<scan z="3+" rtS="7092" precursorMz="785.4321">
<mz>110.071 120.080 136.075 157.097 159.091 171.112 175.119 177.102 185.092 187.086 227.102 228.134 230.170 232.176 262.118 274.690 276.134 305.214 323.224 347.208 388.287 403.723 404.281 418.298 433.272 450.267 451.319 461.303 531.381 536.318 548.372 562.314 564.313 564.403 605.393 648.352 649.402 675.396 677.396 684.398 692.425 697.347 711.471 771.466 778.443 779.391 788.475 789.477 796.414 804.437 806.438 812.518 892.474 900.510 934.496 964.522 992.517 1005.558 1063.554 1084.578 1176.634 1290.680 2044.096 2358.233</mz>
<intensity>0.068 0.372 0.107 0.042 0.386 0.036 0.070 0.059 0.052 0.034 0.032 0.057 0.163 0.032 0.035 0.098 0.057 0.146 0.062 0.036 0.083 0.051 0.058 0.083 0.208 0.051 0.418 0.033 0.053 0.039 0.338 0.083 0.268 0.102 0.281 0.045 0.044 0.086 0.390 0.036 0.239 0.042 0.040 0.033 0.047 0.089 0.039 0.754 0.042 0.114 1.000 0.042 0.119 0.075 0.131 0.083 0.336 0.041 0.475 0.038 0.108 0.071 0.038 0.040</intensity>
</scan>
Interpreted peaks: b4 806.44, y5 789.48, b6 1063.55, y1 451.32, b3 677.40, immonium W 159.09, immonium F 120.08, y2 548.37, b5 992.52, y3 605.39, b2 564.31, y4 692.43, b1 433.27, cleaved tag 305.21, b7 1176.63, y2(2+) 274.69, y4-NH3 675.40, a5 964.52, y6-NH3 900.51, b9 1290.68, FQ internal 276.13, LGG internal 228.13, PS internal 185.09, y6-H2O(2+) 450.27, a4 778.44, a3 649.40, PS-CO internal 157.10, a2 536.32, LG internal 171.11, GGF internal 262.12, y5-H2O 771.47
Match: [TMTpro]-QMIEWALGGFQPSGPK[TMTpro]
Match probability: 99%
Could also be: none
PTMs: a TMTpro tag on the N-terminus and a TMTpro tag on K16
Elemental formula: C96[13C]14H170N22[15N]4O28S
Theoretical neutral mass: 2353.2750 Da
Matched intensity: 76%
Organism: Mus musculus
Order not fixed by the main ion series: F10-Q11

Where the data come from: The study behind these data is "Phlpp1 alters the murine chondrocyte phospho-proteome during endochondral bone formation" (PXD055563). Sample origin: Mus musculus. Sample details: material: chondrocytes; extract: total protein (unenriched); fraction: 01. Proteolysis: trypsin. MS used: Orbitrap Fusion Lumos.